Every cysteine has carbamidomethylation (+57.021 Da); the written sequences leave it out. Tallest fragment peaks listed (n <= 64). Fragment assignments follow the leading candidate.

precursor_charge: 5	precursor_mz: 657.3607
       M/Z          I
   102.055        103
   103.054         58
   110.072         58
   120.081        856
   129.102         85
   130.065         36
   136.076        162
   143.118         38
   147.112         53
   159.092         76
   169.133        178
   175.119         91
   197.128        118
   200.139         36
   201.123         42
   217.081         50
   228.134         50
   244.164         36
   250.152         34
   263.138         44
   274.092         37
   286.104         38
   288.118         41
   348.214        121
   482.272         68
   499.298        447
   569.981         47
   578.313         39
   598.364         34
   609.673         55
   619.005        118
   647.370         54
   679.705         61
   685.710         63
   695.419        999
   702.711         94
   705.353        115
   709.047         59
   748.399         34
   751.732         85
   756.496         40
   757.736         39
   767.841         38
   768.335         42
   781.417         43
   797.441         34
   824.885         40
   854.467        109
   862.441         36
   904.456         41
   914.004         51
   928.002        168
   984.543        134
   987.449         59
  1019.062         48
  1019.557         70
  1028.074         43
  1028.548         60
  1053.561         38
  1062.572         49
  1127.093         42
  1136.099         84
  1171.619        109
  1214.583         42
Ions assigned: imm. E at 102.06, imm. H at 110.07, imm. F at 120.08, y1+ at 175.12, b2-H2O+ at 197.13, int NL-CO at 200.14, int SL at 201.12, int SE at 217.08, int NL at 228.13, y4++ at 250.15, int SEA at 288.12, y6++ at 348.21, y4-NH3+ at 482.27, y4+ at 499.30, b15+++ at 569.98, y5+ at 598.36, b16+++ at 619.01, b18+++ at 685.71, y6+ at 695.42, b20+++ at 757.74, b21+++ at 781.42, b14++ at 797.44, b15++ at 854.47, b16++ at 928.00, b17++ at 984.54, b18-H2O++ at 1019.06, b18-H2O++ 13C at 1019.56, b19-H2O++ at 1062.57, b20-H2O++ at 1127.09, b20++ at 1136.10, b21++ at 1171.62
Proposed peptides:
- LTNLHSLLLSHNHLNFISSEAFVPVPNLR	good, 90%
Modifications: none
Calculated mass: 3281.7673 Da
Precursor error: -0.1 ppm
Explained intensity: 69%
Backbone bonds with an ion: 11 of 28
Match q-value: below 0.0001
From protein: Amphoterin-induced protein 1 (Amigo1, Q80ZD8)
Residues: 85-113
Measured neutral mass: 3281.767 Da

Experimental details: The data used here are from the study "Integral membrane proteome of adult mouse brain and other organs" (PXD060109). The sample material stems from Mus musculus. Sample conditions: genotype: wild type; material: forebrain; extract: integral membrane fraction (carbonate-extracted); time: adult. The sample was digested using trypsin.